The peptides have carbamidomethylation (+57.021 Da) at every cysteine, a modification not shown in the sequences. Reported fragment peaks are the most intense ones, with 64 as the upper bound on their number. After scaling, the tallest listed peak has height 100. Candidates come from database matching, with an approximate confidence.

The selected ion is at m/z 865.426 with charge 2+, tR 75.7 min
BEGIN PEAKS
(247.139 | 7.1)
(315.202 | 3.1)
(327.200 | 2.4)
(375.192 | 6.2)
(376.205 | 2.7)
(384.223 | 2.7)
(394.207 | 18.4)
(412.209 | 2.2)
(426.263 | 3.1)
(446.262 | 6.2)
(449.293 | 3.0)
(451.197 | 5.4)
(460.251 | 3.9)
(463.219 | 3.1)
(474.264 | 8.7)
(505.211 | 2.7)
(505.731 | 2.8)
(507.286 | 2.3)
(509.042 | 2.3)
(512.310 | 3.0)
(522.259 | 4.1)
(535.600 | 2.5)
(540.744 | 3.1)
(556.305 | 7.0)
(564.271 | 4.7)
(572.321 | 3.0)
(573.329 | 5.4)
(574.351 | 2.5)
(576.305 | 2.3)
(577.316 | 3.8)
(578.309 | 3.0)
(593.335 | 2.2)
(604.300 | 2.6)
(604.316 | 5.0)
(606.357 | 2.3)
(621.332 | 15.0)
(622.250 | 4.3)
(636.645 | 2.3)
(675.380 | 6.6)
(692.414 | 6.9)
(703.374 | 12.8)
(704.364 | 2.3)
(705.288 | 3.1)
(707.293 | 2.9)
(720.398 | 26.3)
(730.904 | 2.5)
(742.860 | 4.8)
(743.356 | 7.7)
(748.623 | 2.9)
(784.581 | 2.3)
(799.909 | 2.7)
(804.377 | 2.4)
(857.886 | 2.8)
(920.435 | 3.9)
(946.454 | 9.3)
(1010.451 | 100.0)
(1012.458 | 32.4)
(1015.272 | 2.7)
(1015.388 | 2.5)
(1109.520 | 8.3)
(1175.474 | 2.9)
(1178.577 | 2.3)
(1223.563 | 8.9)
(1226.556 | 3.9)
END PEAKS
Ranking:
1. VFFLNVPFDSIM(ox)ER	good
Modified residues: oxidation on M12
Monoisotopic mass: 1728.8545 Da
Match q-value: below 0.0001
Measured neutral mass: 1728.837 Da
Ion assignments: {"451.197": "y3+", "564.271": "y4+", "1010.451": "y8+", "505.731": "y8++", "1109.520": "y9+", "1223.563": "y10+", "247.139": "b2+", "394.207": "b3+", "507.286": "b4+", "621.332": "b5+", "720.398": "b6+", "946.454": "y8-CH4SO+", "376.205": "b3-H2O+", "604.316": "b5-NH3+", "703.374": "b6-NH3+", "593.335": "a5+", "327.200": "int LNV", "474.264": "int FLNV"}

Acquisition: Sample details: organism: Macaca fascicularis; material: sperm. The peptides come from proteins digested with trypsin. Run on timsTOF Pro.